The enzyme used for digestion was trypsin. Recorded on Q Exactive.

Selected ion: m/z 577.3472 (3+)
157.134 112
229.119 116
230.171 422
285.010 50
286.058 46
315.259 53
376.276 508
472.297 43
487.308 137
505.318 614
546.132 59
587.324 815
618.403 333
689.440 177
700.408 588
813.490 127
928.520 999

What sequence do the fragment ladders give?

A neutral mass of 1729.020 Da follows from the precursor at m/z 577.3472 with charge 3+.

y series, read from the C-terminus, starting from water plus a proton (19.018):
y1 376.276: +357.258 = K(+229.16)
y2 505.318: +129.042 = E
y3 618.403: +113.085 = L/I
y4 689.440: +71.037 = A
Gap from the last y ion to MH+: 1040.59 = residues left unassigned

b ions in order from the N-terminus, measured from a proton (1.007):
b2 472.297: +471.290 = a gap that fits E + L/I, after taking off the terminal +229.16 (order open)
b3 587.324: +115.027 = D
b4 700.408: +113.084 = L/I
b5 813.490: +113.082 = L/I
b6 928.520: +115.030 = D

The complement of y 689.440 lies 113.07 from b 928.520: L/I

These steps get as far as [471.290 Da]DLLDLALEK[+229.1629], leaving the gaps open. L stands for leucine or isoleucine, which have the same mass.

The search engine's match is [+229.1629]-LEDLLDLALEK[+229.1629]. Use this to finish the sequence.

The gap of 471.290 is [+229.1629]-LE, calculated 471.290.
The whole peptide comes to 1729.028 Da, against 1729.020 measured.

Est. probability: 99%
Matched peaks:
928.520: b6
587.324: b3
505.318: y2
700.408: b4
376.276: y1
230.171: tag ion
618.403: y3
689.440: y4
487.308: y2-18
813.490: b5
229.119: int. DL
315.259: a1
472.297: b2